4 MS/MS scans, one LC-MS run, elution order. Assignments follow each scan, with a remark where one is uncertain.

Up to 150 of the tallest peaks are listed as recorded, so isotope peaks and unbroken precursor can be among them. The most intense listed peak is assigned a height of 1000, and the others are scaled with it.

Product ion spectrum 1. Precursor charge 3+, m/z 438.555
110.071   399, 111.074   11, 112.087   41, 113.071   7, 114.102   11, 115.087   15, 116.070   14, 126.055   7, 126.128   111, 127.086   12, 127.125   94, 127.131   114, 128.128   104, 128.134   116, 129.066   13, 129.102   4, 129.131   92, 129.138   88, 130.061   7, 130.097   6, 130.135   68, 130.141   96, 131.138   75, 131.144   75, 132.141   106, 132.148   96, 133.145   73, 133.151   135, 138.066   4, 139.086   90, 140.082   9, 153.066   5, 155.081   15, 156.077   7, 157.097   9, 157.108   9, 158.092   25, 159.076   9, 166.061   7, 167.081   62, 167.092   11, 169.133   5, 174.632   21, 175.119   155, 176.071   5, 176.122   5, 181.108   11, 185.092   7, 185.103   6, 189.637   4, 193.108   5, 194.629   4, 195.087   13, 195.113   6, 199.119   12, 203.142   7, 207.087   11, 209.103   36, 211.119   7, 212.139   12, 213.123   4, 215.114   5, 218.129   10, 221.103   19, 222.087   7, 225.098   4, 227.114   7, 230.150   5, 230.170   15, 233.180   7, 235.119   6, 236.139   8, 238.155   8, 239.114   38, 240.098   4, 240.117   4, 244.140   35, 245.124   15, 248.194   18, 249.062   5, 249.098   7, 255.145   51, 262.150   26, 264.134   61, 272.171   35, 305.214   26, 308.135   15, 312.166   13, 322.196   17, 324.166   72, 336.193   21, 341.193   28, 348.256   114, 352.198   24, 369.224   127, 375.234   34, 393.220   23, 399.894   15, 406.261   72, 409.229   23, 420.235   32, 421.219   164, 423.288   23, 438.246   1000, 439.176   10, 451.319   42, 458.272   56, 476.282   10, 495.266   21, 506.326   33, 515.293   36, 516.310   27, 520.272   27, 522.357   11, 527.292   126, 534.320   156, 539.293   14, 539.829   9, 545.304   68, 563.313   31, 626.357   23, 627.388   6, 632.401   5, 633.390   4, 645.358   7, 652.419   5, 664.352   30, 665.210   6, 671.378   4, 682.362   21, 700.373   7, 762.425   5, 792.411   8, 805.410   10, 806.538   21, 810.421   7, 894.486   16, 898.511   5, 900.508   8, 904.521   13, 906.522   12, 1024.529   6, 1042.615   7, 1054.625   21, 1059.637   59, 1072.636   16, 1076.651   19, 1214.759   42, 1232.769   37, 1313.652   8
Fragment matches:
m/z 175.119: y1 +R
m/z 262.150: y2 +S
m/z 375.234: y3 +L
m/z 406.261: b1 +[TMTpro]-T
m/z 534.320: b2 +Q
m/z 671.378: b3 +H
m/z 336.193: b3^2+
m/z 157.108: y1-H2O
m/z 158.092: y1-NH3
m/z 244.140: y2-H2O
m/z 245.124: y2-NH3
m/z 458.272: y4-H3PO4
m/z 545.304: y5-H3PO4
m/z 682.362: y6-H3PO4
m/z 810.421: y7-H3PO4
m/z 516.310: b2-H2O
m/z 506.326: a2
m/z 1313.652: parent
m/z 110.071: immonium H
m/z 112.087: immonium R-NH3
m/z 305.214: intact tag
m/z 126.128: reporter
m/z 127.125: reporter
m/z 127.131: reporter
m/z 128.128: reporter
m/z 128.134: reporter
m/z 129.131: reporter
m/z 129.138: reporter
m/z 130.135: reporter
m/z 130.141: reporter
m/z 131.138: reporter
m/z 131.144: reporter
m/z 132.141: reporter
m/z 132.148: reporter
m/z 133.145: reporter
m/z 133.151: reporter
m/z 111.074: immonium H iso1
m/z 176.122: y1 iso1
Suggested sequence: [TMTpro]-TQHST[Phospho]LSR
ID confidence: leaning, 70%
Lower-ranked matches: [TMTpro]-TQHS[Phospho]TLSR - doubtful, 25%
Localization is not certain.

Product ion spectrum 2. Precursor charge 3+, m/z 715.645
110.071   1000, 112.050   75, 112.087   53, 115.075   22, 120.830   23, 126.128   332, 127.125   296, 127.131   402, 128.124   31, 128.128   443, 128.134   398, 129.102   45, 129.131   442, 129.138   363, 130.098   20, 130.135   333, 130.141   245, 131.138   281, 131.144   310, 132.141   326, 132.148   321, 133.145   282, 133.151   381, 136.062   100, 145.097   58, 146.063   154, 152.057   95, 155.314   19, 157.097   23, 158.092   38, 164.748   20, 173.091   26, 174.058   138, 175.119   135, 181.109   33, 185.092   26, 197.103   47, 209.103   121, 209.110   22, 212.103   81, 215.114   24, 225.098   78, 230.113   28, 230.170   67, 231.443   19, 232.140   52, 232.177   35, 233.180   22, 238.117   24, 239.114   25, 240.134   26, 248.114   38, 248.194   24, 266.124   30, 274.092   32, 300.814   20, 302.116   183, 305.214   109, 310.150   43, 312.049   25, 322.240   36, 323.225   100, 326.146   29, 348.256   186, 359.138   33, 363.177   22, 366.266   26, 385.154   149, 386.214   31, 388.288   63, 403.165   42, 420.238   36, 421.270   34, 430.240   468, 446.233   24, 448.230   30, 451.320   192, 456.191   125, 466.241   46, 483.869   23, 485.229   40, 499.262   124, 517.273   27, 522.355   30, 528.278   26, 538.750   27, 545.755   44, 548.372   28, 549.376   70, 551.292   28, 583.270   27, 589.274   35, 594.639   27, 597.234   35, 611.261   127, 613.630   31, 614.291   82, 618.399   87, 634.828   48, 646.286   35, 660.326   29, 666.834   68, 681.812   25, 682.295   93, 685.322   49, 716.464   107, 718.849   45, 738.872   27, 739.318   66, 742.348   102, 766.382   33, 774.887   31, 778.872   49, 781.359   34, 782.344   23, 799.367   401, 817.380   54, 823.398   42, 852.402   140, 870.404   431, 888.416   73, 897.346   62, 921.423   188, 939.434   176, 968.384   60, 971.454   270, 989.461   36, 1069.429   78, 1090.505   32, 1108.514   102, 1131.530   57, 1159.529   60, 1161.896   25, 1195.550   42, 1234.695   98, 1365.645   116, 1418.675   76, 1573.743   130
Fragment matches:
m/z 175.119: y1 +R
m/z 232.140: y2 +G
m/z 430.240: y4 +PT
m/z 597.234: y5 +S[Phospho]
m/z 897.346: y9
m/z 968.384: y10 +A
m/z 1069.429: y11 +T
m/z 174.058: b1 +[Acetyl]-M
m/z 302.116: b2 +Q
m/z 403.165: b3 +T
m/z 611.261: b5 +AH
m/z 682.295: b6 +A
m/z 739.318: b7 +G
m/z 852.402: b8 +L
m/z 939.434: b9 +S
m/z 538.750: b10^2+ +H
m/z 589.274: b11^2+ +T
m/z 681.812: b14^2+ +AGG
m/z 158.092: y1-NH3
m/z 215.114: y2-NH3
m/z 499.262: y5-H3PO4
m/z 614.291: y6-H3PO4
m/z 685.322: y7-H3PO4
m/z 742.348: y8-H3PO4
m/z 799.367: y9-H3PO4
m/z 870.404: y10-H3PO4
m/z 971.454: y11-H3PO4
m/z 1108.514: y12-H3PO4
m/z 1195.550: y13-H3PO4
m/z 1365.645: y15-H3PO4
m/z 718.849: y16-H3PO4^2+
m/z 1573.743: y17-H3PO4
m/z 385.154: b3-H2O
m/z 456.191: b4-H2O
m/z 921.423: b9-H2O
m/z 1159.529: b11-H2O
m/z 146.063: a1
m/z 145.097: internal TA-CO
m/z 173.091: internal TA
m/z 181.109: internal AH-CO
m/z 197.103: internal SH-CO
m/z 209.103: internal AH
m/z 212.103: internal QT-H2O
m/z 225.098: internal SH
m/z 230.113: internal QT
m/z 239.114: internal HT
m/z 266.124: internal HAG
m/z 310.150: internal TAH
m/z 326.146: internal SHT
m/z 110.071: immonium H
m/z 112.087: immonium R-NH3
m/z 126.128: reporter
m/z 127.125: reporter
m/z 127.131: reporter
m/z 128.124: reporter
m/z 128.128: reporter
m/z 128.134: reporter
m/z 129.131: reporter
m/z 129.138: reporter
m/z 130.135: reporter
m/z 130.141: reporter
m/z 131.138: reporter
m/z 131.144: reporter
m/z 132.141: reporter
m/z 132.148: reporter
m/z 133.145: reporter
m/z 133.151: reporter
Suggested sequence: [Acetyl]-MQTAHAGLSHTAGGADS[Phospho]PTGR
ID confidence: confident, 99%
Molecular formula: C83H134N29O34PS | Bonds covered: 16 of 20 | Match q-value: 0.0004 | Order taken from the database: A4-H5, A15-D16, P18-T19

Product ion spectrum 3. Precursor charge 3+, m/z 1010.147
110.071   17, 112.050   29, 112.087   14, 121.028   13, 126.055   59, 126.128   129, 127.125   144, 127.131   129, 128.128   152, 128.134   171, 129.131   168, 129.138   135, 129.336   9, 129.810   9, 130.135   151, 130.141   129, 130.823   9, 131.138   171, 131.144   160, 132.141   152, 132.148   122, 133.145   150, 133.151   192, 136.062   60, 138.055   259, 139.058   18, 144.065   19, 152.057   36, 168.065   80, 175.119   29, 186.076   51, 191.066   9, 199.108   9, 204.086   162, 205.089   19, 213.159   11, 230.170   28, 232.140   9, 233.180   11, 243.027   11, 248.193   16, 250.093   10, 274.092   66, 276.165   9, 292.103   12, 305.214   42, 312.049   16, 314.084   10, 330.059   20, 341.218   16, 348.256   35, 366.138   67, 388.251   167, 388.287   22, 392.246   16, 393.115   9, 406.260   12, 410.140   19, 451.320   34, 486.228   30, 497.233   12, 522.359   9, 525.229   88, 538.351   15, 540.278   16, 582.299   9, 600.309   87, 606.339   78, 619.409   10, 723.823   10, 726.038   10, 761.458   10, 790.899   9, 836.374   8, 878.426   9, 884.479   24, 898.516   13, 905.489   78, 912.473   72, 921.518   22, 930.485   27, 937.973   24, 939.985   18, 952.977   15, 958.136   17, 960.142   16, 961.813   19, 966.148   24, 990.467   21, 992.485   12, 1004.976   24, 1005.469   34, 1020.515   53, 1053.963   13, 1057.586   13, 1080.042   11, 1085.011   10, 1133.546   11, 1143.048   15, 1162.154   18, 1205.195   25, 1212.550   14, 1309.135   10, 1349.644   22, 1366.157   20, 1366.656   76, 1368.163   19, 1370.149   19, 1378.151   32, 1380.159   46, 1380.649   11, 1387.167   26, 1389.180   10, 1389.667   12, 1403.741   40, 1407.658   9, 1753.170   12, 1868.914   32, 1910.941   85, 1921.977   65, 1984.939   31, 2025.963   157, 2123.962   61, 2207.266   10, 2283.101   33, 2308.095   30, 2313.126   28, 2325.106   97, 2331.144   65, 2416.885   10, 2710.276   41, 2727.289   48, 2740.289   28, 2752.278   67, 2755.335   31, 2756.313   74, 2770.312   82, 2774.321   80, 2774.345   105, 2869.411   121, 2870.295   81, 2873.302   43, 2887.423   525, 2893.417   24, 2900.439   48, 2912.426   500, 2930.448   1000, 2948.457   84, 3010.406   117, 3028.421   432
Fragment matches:
m/z 175.119: y1 +R
m/z 232.140: y2 +G
m/z 600.309: y6
m/z 2123.962: y20
m/z 392.246: b1 +[TMTpro]-S
m/z 606.339: b3 +VD
m/z 905.489: b6 +ALD
m/z 1020.515: b7 +D
m/z 1403.741: b10 +INR
m/z 937.973: b15^2+
m/z 2710.276: b23
m/z 486.228: y5-NH3
m/z 582.299: y6-H2O
m/z 525.229: y10-H2O^2+
m/z 1910.941: y19-H3PO4
m/z 2025.963: y20-H3PO4
m/z 1053.963: y20-NH3^2+
m/z 2325.106: y23-H3PO4
m/z 2331.144: b20-H3PO4
m/z 3028.421: parent
m/z 112.087: immonium R-NH3
m/z 305.214: intact tag
m/z 126.128: reporter
m/z 127.125: reporter
m/z 127.131: reporter
m/z 128.128: reporter
m/z 128.134: reporter
m/z 129.131: reporter
m/z 129.138: reporter
m/z 130.135: reporter
m/z 130.141: reporter
m/z 131.138: reporter
m/z 131.144: reporter
m/z 132.141: reporter
m/z 132.148: reporter
m/z 133.145: reporter
m/z 133.151: reporter
Suggested sequence: [TMTpro]-SVDALDDINRPGSTESGRSS[Phospho]PPSSGR
ID confidence: tentative, 60%
Lower-ranked matches: [TMTpro]-SVDALDDINRPGSTES[Phospho]GRSSPPSSGR - doubtful, 15%; [TMTpro]-SVDALDDINRPGSTESGRS[Phospho]SPPSSGR - doubtful, 10%
Localization is not certain.

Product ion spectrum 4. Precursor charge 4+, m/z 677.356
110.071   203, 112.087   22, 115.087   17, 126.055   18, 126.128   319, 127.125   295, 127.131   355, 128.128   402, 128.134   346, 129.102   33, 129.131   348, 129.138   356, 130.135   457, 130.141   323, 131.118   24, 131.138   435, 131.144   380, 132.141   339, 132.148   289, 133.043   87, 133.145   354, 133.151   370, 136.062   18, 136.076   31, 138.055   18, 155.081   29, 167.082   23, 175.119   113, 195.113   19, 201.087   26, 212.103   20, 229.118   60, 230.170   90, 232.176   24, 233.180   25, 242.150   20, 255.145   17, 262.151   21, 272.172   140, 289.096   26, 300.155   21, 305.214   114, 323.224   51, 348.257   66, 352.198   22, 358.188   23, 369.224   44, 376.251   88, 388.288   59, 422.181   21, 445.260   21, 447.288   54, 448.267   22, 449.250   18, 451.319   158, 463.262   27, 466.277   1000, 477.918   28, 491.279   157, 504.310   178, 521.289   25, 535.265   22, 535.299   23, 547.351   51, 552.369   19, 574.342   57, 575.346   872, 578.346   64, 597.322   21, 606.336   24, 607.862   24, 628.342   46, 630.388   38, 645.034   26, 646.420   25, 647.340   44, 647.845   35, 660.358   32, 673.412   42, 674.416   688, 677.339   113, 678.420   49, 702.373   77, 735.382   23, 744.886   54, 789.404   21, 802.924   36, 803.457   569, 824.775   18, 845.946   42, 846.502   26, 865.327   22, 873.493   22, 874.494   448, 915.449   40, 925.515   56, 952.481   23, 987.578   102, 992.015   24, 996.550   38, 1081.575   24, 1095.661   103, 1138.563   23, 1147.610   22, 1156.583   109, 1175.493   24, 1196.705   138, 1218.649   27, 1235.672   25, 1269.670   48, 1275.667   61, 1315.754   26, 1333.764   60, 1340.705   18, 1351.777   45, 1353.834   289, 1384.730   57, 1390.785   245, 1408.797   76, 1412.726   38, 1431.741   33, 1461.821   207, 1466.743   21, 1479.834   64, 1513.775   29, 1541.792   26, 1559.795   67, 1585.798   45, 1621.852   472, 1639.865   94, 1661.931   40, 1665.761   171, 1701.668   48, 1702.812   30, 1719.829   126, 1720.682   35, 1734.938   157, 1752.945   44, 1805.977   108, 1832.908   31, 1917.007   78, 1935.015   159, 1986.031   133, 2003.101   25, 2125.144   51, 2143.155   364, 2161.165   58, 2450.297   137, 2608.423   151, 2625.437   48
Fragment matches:
m/z 175.119: y1 +R
m/z 272.172: y2 +P
m/z 369.224: y3 +P
m/z 466.277: y4 +P
m/z 597.322: y8^2+
m/z 1431.741: y10 +HT
m/z 477.918: y10^3+
m/z 744.886: y11^2+ +G
m/z 1559.795: y12 +A
m/z 1719.829: y13 +C[Carbamidomethyl]
m/z 1832.908: y14 +L
m/z 952.481: y15^2+ +A
m/z 376.251: b1 +[TMTpro]-A
m/z 447.288: b2 +A
m/z 504.310: b3 +G
m/z 575.346: b4 +A
m/z 674.416: b5 +V
m/z 803.457: b6 +E
m/z 874.494: b7 +A
m/z 987.578: b8 +L
m/z 1147.610: b9 +C[Carbamidomethyl]
m/z 1218.649: b10 +A
m/z 1275.667: b11 +G
m/z 1412.726: b12 +H
m/z 1513.775: b13 +T
m/z 2003.101: b15 +GK[TMTpro]
m/z 255.145: y2-NH3
m/z 352.198: y3-NH3
m/z 448.267: y4-H2O
m/z 449.250: y4-NH3
m/z 535.299: y5-H3PO4
m/z 606.336: y6-H3PO4
m/z 1095.661: y8-H3PO4
m/z 1196.705: y9-H3PO4
m/z 1333.764: y10-H3PO4
m/z 1390.785: y11-H3PO4
m/z 1461.821: y12-H3PO4
m/z 1541.792: y12-H2O
m/z 1621.852: y13-H3PO4
m/z 1702.812: y13-NH3
m/z 1734.938: y14-H3PO4
m/z 1805.977: y15-H3PO4
m/z 1935.015: y16-H3PO4
m/z 1081.575: y19-H3PO4^2+
m/z 2143.155: b17-H3PO4
m/z 348.257: a1
m/z 547.351: a4
m/z 646.420: a5
m/z 846.502: a7
m/z 1384.730: a12
m/z 195.113: internal PP
m/z 201.087: internal EA
m/z 229.118: internal VE
m/z 289.096: internal C[Carbamidomethyl]AG
m/z 300.155: internal AVE
m/z 110.071: immonium H
m/z 112.087: immonium R-NH3
m/z 133.043: immonium C(cam)
m/z 305.214: intact tag
m/z 126.128: reporter
m/z 127.125: reporter
m/z 127.131: reporter
m/z 128.128: reporter
m/z 128.134: reporter
m/z 129.131: reporter
m/z 129.138: reporter
m/z 130.135: reporter
m/z 130.141: reporter
m/z 131.138: reporter
m/z 131.144: reporter
m/z 132.141: reporter
m/z 132.148: reporter
m/z 133.145: reporter
m/z 133.151: reporter
Suggested sequence: [TMTpro]-AAGAVEALC[Carbamidomethyl]AGHTGK[TMTpro]AS[Phospho]PPPR
ID confidence: confident, 99%
Molecular formula: C101[13C]14H191N30[15N]4O36PS | Bonds covered: 18 of 20 | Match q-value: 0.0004 | Order taken from the database: G14-K15, A16-S17

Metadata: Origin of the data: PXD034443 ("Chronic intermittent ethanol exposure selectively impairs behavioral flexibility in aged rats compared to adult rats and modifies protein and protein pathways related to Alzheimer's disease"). In terms of species, the sample is from Rattus norvegicus. Sample conditions: material: hippocampus; time: aged (70 weeks old at start); extract: phosphopeptide enrichment; tmt mix: ethanol gavage and water gavage rats; fraction: 4. The protein sample was treated with trypsin for digestion. These spectra were measured on Q Exactive HF.